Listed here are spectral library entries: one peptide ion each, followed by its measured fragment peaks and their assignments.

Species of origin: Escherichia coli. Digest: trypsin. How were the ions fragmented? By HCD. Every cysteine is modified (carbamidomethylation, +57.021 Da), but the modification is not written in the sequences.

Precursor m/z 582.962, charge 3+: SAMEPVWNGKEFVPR
159.08; 31 b2,
159.09; 28 imm(W),
161.09; 28,
169.13; 35,
189.09; 32,
195.09; 18,
197.13; 24,
226.83; 29,
226.86; 43,
237.13; 27,
261.09; 25,
272.17; 23 y2,
293.10; 29,
310.11; 18,
347.67; 27,
350.22; 18,
410.03; 19,
428.04; 43,
486.90; 28,
508.00; 42,
520.26; 18,
566.80; 41 y9^2,
595.25; 26,
620.85; 39,
633.30; 20,
647.36; 20 y5,
664.86; 100 y11^2,
695.36; 29,
701.33; 20,
720.38; 27 y12-H2O^2,
729.84; 46 b13-NH3^2,
759.45; 18,
779.37; 24,
809.35; 28,
824.39; 24,
832.47; 23 y7,
874.48; 31,
946.51; 32 y8,
1037.54; 32,
1132.59; 35 y9
Reliability: 99%

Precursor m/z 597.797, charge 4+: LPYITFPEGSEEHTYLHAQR
175.12; 18 y1,
183.15; 22 a2,
199.11; 17 internal PE-CO,
211.14; 20 b2,
221.13; 24,
226.85; 37,
227.10; 17 internal PE,
233.13; 28 internal PY-CO,
249.16; 24,
261.12; 40 internal PY,
374.21; 54 b3,
457.25; 19,
475.26; 14 internal PYIT,
511.27; 29 y4,
513.27; 17 y8^2,
526.27; 11,
526.77; 11,
545.92; 21,
551.93; 72 y14^3,
570.34; 14,
577.79; 12 y9^2,
588.34; 17 b5,
604.31; 15,
622.32; 20 internal PYITF,
624.36; 18 y5,
705.33; 15 y12-H2O^2,
714.34; 74 y12^2,
717.40; 14 b6-H2O,
735.41; 25 b6,
769.85; 26 y13-H2O^2,
778.86; 42 y13^2,
787.42; 24 y6,
809.38; 12,
818.38; 17 y14-H2O^2,
827.38; 100 y14^2,
888.47; 24 y7,
900.92; 13 y15^2,
901.41; 12,
951.45; 15 y16^2,
1025.53; 15 y8
Reliability: 99%

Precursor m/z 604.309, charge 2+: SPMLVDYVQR
157.10; 21 a2,
159.08; 27,
165.10; 12,
175.12; 32 y1,
183.15; 11,
185.09; 17 b2,
185.16; 11,
187.14; 12,
201.12; 16,
226.85; 100,
260.20; 23,
276.13; 13,
314.04; 10,
316.13; 15 b3,
330.06; 19,
397.72; 22,
410.03; 17,
428.04; 51,
508.00; 30,
565.31; 25 y4,
566.31; 11,
577.83; 12,
583.33; 10,
629.33; 11,
629.84; 13,
632.32; 25,
634.38; 18,
634.88; 19,
680.34; 42 y5,
697.38; 22,
733.36; 15,
745.42; 19,
777.39; 11,
779.41; 63 y6,
794.43; 55,
829.40; 11,
892.49; 45 y7,
907.45; 13,
966.52; 28,
1023.53; 28 y8
Reliability: 99%

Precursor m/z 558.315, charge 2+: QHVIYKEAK
152.06; 88,
166.07; 34,
175.12; 32,
218.15; 22 y2,
221.10; 15,
226.83; 21,
226.86; 50,
229.09; 24,
234.14; 12,
248.11; 17 b2-H2O,
249.10; 48 b2-NH3,
330.06; 12,
346.23; 13,
347.19; 13,
348.16; 19 b3-NH3,
410.03; 18,
428.04; 41,
459.76; 18,
461.26; 18 b4-NH3,
462.88; 14,
480.87; 34,
498.88; 27,
508.00; 49,
508.75; 59,
519.70; 12,
532.72; 35,
540.30; 14,
549.31; 40 parent-H2O^2,
549.81; 52 parent-H2O^2 M+1,
574.75; 12,
575.24; 17,
583.75; 100,
603.29; 34,
607.29; 22,
638.35; 21 y5,
718.31; 20,
751.43; 27 y6,
775.33; 93,
850.51; 29 y7,
888.42; 14
Reliability: 99%